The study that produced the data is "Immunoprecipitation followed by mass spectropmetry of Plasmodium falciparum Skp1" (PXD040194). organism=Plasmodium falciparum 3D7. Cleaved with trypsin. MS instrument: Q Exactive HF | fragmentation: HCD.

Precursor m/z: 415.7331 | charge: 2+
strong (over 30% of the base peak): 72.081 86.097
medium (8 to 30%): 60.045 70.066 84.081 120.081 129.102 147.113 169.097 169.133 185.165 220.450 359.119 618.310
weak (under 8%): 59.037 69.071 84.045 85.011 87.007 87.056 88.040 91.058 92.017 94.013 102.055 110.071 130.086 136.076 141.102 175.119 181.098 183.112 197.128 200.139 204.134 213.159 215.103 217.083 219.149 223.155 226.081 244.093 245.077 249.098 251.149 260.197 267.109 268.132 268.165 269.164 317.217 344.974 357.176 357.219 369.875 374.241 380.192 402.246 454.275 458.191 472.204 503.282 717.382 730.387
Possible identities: {"IVDENIK": "99%"}
Modified residues: none
Error: -3.5 ppm
Explained intensity: 61%
Neutral mass: 829.452 Da
What each peak is: immonium V = 72.08; immonium E-H2O = 84.05; immonium K-NH3 = 84.08; immonium L/I = 86.10; immonium N = 87.06; immonium D = 88.04; immonium E = 102.06; y1-H2O = 129.10; y1-NH3 = 130.09; y1 = 147.11; a2 = 185.17; b2 = 213.16; internal VD = 215.10; internal DE-CO = 217.08; internal EN-H2O = 226.08; internal EN = 244.09; internal DE = 245.08; y2 = 260.20; internal ENI = 357.18; internal DEN = 359.12; y3 = 374.24; internal VDEN = 458.19; internal DENI = 472.20; y4 = 503.28; y5 = 618.31; y6 = 717.38